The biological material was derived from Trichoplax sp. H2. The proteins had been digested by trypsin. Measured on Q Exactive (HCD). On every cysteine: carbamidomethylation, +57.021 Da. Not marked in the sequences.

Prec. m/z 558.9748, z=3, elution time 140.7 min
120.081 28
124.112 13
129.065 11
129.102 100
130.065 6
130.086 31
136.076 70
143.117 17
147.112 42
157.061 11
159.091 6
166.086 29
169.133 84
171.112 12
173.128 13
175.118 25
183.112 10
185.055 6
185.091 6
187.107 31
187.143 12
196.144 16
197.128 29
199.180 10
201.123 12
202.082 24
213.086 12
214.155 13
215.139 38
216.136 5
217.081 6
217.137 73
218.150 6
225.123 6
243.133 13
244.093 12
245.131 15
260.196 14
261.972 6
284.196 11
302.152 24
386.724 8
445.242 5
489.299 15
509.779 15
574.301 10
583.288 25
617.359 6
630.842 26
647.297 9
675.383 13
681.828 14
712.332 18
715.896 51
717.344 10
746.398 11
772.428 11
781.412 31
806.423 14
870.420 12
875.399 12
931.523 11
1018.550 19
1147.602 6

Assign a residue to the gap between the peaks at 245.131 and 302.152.
That is a gap of 57.021, so it matches glycine (G) (residue mass 57.021).

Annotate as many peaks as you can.
147.11: y1; 260.20: y2; 489.30: y5; 617.36: y6; 746.40: y7; 931.52: y9; 1018.55: y10; 509.78: y10²⁺; 1147.60: y11; 574.30: y11²⁺; 630.84: y12²⁺; 715.90: y14²⁺; 781.41: y15²⁺; 245.13: b2; 302.15: b3; 129.10: y1-H2O; 130.09: y1-NH3; 217.14: a2; 284.20: internal GLI

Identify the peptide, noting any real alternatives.
IMGLIESGKEQGATLK
Estimated confidence: almost certain

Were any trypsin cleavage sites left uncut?
missed=1; after K9.

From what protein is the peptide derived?
Aldehyde dehydrogenase domain-containing protein (TRIADDRAFT_37388, B3RSM8, Trichoplax adhaerens), residues 346 to 361.